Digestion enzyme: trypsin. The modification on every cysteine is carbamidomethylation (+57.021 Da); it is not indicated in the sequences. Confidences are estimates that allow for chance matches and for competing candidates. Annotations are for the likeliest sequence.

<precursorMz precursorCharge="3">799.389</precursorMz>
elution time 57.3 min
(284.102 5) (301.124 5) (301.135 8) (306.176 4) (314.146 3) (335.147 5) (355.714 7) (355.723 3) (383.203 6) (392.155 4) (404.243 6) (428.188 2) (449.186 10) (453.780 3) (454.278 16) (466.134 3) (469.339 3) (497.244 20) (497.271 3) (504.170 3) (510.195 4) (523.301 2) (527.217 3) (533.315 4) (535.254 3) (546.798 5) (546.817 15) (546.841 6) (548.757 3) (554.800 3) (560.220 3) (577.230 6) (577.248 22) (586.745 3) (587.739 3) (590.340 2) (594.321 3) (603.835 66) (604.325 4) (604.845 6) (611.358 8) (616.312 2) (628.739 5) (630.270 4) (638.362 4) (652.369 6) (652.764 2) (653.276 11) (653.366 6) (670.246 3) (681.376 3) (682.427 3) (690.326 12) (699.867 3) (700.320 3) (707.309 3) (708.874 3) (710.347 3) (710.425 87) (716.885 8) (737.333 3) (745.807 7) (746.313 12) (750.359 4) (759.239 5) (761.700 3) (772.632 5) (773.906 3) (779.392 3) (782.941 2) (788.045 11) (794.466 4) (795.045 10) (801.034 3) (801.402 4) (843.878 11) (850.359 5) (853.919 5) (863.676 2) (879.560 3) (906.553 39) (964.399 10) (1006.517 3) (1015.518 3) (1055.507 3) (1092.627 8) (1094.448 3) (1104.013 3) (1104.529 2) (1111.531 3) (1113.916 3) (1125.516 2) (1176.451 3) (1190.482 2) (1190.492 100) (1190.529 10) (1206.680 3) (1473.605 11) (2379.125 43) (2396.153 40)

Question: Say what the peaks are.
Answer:
ion	m/z
b7(2+)	355.72
internal-PVW	383.20
b8(2+)	404.24
y3	449.19
b9(2+)	453.78
internal-PVWN	497.24
b10(2+)	546.82
y4-17	560.22
y4	577.25
y9-18(2+)	586.75
b6-17	594.32
b11(2+)	603.84
b6	611.36
b12(2+)	652.37
y10(2+)	652.76
a7	682.43
y5	690.33
b7	710.43
b13(2+)	716.89
y11(2+)	745.81
b14(2+)	773.91
y13(2+)	843.88
y6	850.36
b15(2+)	853.92
b9	906.55
y7	964.40
b10	1092.63
b19(2+)	1111.53
y9	1190.49
b11	1206.68
y11-17	1473.61
precursor	2396.15

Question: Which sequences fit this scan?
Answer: RGIAVNVPVWNPENCIQCNR
How sure: 0.99
Alternatives: none